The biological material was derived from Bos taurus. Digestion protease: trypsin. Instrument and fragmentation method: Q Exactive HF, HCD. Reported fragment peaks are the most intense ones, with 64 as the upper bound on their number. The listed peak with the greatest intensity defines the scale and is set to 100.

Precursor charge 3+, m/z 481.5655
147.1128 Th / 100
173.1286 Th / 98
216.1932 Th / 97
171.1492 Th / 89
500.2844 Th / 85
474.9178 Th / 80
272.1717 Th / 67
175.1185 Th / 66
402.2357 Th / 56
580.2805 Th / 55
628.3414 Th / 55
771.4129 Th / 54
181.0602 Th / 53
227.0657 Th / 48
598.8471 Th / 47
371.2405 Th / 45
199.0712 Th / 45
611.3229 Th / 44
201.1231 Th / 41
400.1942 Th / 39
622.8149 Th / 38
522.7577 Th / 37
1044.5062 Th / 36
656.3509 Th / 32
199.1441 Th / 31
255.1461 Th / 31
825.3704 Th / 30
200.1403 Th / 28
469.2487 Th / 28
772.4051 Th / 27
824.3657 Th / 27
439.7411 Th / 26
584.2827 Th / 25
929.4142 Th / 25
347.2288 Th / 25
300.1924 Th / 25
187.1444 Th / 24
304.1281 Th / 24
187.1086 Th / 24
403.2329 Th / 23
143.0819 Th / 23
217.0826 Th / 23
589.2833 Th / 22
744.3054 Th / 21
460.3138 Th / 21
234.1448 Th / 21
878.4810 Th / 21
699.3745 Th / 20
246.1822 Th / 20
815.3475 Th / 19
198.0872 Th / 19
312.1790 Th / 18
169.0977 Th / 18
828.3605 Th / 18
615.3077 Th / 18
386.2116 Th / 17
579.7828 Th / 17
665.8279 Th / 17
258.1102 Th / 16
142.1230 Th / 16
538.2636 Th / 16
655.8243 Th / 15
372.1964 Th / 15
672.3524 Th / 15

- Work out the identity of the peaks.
  175.1185: y1 +R, 272.1717: y2 +P, 371.2405: y3 +V, 500.2844: y4 +E, 628.3414: y5 +Q, 699.3745: y6 +A, 400.1942: b3 +DQR, 584.2827: b5 +PS, 744.3054: b6 +C(cam), 815.3475: b7 +A, 255.1461: y2-NH3, 611.3229: y5-NH3, 929.4142: y8-NH3, 655.8243: y11-NH3²⁺, 227.0657: b2-NH3, 372.1964: a3, 469.2487: QRPS internal

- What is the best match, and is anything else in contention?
  DQRPSC(cam)AQEVPR
How sure: 99%

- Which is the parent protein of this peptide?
  Sequestosome 1 (SQSTM1, A0A3Q1LVE4), residues 108 to 119.

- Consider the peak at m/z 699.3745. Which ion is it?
  The peak at m/z 699.3745 comes from y6, that is, the last 6 residues (AQEVPR), charge 1+.